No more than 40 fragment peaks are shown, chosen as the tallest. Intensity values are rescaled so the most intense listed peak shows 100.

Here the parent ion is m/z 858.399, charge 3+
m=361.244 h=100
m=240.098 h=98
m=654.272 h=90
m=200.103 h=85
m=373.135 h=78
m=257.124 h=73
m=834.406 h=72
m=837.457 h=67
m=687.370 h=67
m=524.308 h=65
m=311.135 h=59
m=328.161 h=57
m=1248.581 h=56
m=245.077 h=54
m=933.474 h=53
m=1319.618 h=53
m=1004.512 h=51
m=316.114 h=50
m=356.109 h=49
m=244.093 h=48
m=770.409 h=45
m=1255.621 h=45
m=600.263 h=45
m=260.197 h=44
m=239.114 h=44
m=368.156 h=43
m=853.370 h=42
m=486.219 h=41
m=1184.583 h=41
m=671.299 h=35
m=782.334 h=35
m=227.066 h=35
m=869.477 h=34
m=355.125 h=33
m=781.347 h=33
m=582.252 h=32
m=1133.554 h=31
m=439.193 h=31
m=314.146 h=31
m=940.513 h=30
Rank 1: QDELNAQAQQQADEAVM[+15.9949]YYTLK
How sure: high, 99%
PTMs: oxidation on M17
Share of listed intensity explained: 84%
Bonds covered: 15 of 21
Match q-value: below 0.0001
Protein's organism: Aliivibrio salmonicida
Observed mass: 2572.175 Da
Order not shown by the fragments: Q1-D2, Q7-Q11, L21-K22
Assignments:
mz,ion
200.103,int. AQ
227.066,b2-NH3
244.093,b2
245.077,int. DE
257.124,int. QQ
260.197,y2
314.146,int. NAQ
316.114,int. ADE
328.161,int. QAQ
355.125,b3-H2O
356.109,b3-NH3
361.244,y3
373.135,b3
486.219,b4
524.308,y4
582.252,b5-H2O
600.263,b5
654.272,b6-NH3
671.299,b6
687.370,y5
770.409,y6-CH4SO
781.347,b7-H2O
782.334,b7-NH3
834.406,y6
853.370,b8-NH3
869.477,y7-CH4SO
933.474,y7
940.513,y8-CH4SO
1004.512,y8
1133.554,y9
1184.583,y10-CH4SO
1248.581,y10
1255.621,y11-CH4SO
1319.618,y11

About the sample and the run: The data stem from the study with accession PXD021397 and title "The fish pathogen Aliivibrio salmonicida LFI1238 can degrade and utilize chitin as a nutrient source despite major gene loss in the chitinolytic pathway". Source species: Aliivibrio salmonicida LFI1238. Conditions of this sample: strain: LFI1238; medium: minimal medium with 1% beta-chitin as sole carbon source; time: mid-exponential phase. Proteins were cut into peptides with trypsin. Instrument = Q Exactive; fragmentation = HCD.